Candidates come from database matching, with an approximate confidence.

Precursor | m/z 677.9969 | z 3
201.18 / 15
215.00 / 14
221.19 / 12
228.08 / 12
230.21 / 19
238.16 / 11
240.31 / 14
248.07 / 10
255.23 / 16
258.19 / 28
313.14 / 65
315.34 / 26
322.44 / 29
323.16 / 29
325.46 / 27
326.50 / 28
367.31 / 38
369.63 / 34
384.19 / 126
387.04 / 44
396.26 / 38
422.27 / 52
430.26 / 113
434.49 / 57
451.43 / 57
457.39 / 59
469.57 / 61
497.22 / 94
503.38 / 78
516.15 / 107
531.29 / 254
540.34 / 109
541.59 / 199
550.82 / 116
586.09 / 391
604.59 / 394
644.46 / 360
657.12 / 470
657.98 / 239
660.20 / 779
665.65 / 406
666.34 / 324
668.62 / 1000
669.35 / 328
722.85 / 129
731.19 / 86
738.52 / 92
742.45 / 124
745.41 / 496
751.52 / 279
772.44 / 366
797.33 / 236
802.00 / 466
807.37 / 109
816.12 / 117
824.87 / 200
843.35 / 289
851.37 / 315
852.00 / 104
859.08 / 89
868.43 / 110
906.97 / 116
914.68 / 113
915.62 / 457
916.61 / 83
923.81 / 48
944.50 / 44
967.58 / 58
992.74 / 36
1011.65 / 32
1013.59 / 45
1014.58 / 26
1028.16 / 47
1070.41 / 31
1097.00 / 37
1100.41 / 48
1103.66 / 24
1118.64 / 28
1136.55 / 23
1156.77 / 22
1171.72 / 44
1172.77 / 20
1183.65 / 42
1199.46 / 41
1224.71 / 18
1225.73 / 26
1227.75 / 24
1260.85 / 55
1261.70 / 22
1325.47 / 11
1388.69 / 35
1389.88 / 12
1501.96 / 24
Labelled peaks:
b20-H2O^2+: 915.62
y6: 772.44
y5: 644.46
b19-H2O^2+: 851.37
y7: 843.35
b17^2+: 751.52
y4: 531.29
b18^2+: 824.87
y3: 384.19
b17-H2O^2+: 742.45
b18-H2O^2+: 816.12
b13-H2O^2+: 550.82
y8: 914.68
b12^2+: 516.15
y2: 313.14
y7^2+: 422.27
b13-H2O: 1100.41
b11: 944.50
b16: 1388.69
b13: 1118.64
b3: 315.34
b2: 201.18
b16 iso1: 1389.88
Sequence: LSNGNTAGATGSSAAQIM(ox)AQR(+10)
How sure: near certain
Modifications: oxidation on M18 and a heavy SILAC label on R21; Calculated mass: 2030.9679 Da; Mass error: +0.5 ppm; Matched intensity: 30%; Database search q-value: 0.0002; From protein: Probable transglycosylase IsaA (isaA, A6QK59); Protein's organism: Staphylococcus aureus; Order not fixed by the main ion series: L1-S2, G4-G11, Q20-R21

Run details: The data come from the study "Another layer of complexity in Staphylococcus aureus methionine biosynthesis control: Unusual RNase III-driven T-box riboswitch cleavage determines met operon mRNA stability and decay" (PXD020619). Sample from Staphylococcus aureus subsp. aureus str. Newman. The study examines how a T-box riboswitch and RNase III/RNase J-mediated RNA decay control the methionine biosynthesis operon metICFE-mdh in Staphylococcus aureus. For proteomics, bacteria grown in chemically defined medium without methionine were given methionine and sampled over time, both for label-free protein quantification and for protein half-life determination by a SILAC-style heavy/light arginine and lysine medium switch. Recorded for this sample: strain: Newman; material: cells; medium: chemically defined medium without methionine; treatment: methionine addition after methionine deprivation; dose: 10 mM methionine. The protease here was trypsin. Expect fragment mass errors of up to 0.5 m/z.